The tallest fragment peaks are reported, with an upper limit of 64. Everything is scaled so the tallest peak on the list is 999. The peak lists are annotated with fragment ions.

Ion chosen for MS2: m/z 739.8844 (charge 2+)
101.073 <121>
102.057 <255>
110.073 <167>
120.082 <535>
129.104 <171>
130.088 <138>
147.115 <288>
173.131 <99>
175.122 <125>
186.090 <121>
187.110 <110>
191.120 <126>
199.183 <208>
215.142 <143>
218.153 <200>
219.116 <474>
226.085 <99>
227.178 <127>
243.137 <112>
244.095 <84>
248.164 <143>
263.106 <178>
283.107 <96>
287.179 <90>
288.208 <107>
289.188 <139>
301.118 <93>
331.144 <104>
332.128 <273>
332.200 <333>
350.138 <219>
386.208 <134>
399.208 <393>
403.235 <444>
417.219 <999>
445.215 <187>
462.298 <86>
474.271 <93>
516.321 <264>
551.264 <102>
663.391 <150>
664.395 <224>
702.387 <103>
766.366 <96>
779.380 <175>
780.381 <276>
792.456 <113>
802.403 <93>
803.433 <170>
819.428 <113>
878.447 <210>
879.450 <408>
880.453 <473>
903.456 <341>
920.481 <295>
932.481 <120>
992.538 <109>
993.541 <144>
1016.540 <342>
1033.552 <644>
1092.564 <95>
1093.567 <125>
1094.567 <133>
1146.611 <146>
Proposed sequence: unassigned
Measured neutral mass: 1477.754 Da

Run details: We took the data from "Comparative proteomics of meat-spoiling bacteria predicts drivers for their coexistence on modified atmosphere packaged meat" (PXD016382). Sample details: material: bacterial cells; medium: meat simulation medium; time: exponential growth phase. Proteolytic enzyme: trypsin. Instrument used: Q Exactive HF-X. Fragmentation used: HCD.